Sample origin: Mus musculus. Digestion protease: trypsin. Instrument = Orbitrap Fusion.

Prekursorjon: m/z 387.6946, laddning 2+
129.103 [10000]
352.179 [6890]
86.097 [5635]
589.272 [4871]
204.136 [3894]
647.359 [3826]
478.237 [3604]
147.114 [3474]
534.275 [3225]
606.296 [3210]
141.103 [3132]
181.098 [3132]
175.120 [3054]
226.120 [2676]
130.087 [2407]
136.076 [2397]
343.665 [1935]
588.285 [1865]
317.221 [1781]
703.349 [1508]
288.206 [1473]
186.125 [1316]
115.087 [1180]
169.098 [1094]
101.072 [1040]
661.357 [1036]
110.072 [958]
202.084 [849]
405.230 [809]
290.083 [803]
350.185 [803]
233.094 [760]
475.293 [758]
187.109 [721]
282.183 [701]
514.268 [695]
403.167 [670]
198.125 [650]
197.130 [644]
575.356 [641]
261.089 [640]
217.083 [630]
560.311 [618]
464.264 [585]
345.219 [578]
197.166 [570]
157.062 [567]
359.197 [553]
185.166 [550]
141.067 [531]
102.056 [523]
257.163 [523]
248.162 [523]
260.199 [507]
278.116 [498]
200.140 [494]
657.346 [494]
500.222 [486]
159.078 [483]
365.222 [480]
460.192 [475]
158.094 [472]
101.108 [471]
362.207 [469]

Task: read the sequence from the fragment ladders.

At charge 2+, a precursor m/z of 387.6946 gives a neutral mass of 773.375 Da.

Reading the y ions from the C-terminus, with water plus a proton (19.018) as the start:
y1 147.114: +128.096 = K
y2 204.136: +57.022 = G
y3 317.221: +113.085 = L/I
y4 478.237: +161.016 = C(+58.01)
y5 606.296: +128.059 = Q
y6 703.349: +97.053 = P
Last y ion to MH+: 71.03 = A

With a calculated mass of 773.374 Da, APQC[+58.0055]LGK is the matched peptide. The steps do not tell L from I, so the letters chosen there are not shown by the ladders.

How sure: 99%
Explained peaks:
| m/z | ion |
|---|---|
| 147.11 | y1 |
| 204.14 | y2 |
| 317.22 | y3 |
| 478.24 | y4 |
| 606.30 | y5 |
| 703.35 | y6 |
| 352.18 | y6^2 |
| 169.10 | b2 |
| 129.10 | y1-H2O |
| 130.09 | y1-NH3 |
| 186.13 | y2-H2O |
| 187.11 | y2-NH3 |
| 589.27 | y5-NH3 |
| 343.67 | y6-NH3^2 |
| 141.10 | a2 |
| 198.13 | int PQ-CO |
| 226.12 | int PQ |
| 290.08 | int QC[+58.0055] |
| 403.17 | int QC[+58.0055]L |
| 460.19 | int QC[+58.0055]LG |
| 500.22 | int PQC[+58.0055]L |
| 86.10 | immonium L/I |
| 101.07 | immonium Q |
| 101.11 | immonium K |